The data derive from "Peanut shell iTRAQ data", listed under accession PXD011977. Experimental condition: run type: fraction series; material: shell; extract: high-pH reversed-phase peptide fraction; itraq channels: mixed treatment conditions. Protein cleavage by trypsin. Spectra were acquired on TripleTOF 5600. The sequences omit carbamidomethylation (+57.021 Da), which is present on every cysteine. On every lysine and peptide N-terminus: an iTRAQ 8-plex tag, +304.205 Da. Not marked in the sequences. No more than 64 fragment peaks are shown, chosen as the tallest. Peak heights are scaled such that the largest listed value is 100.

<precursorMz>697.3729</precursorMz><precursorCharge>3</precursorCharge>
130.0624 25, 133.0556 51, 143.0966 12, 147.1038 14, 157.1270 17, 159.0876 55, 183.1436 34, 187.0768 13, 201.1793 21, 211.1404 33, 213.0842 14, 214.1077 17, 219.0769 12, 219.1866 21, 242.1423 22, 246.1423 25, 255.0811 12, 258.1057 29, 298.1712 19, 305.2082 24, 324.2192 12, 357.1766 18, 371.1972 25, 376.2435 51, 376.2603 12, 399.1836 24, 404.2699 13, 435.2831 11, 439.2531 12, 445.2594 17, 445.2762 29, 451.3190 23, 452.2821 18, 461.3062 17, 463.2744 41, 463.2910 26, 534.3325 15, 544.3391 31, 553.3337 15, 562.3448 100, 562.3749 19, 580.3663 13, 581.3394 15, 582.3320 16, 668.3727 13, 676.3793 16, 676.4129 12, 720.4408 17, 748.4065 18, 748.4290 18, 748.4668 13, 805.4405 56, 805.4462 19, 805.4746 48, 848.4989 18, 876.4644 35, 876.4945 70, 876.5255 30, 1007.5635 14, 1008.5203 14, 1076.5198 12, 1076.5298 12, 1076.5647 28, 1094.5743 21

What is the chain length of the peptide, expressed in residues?
It has 17 residues.

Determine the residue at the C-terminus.
N, asparagine.

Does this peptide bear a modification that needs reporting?
No, none.

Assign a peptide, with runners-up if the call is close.
ASVWGAMSPIIQEVALN 0.99

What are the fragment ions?
246.1423 y2 +LN | 376.2435 b1 +A | 463.2744 b2 +S | 562.3448 b3 +V | 748.4290 b4 +W | 805.4462 b5 +G | 876.4945 b6 +A | 1094.5743 b8 +MS | 445.2762 b2-H2O | 544.3391 b3-H2O | 1076.5647 b8-H2O | 435.2831 a2 | 298.1712 SPI internal | 357.1766 QEV internal | 452.2821 PIIQ internal | 159.0876 imm W | 305.2082 cleaved tag

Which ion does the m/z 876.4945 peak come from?
m/z 876.4945 corresponds to b6, i.e. the first 6 residues (ASVWGA), charge 1+.

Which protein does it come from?
Cupin type-1 domain-containing protein (Ahy_A03g010686, A0A445DN63), residues 376 to 392; number of other genes with the same peptide: 1.

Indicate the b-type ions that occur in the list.
b1, b2, b3, b4, b5, b6 and b8.

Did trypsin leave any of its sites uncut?
Missed sites: 0.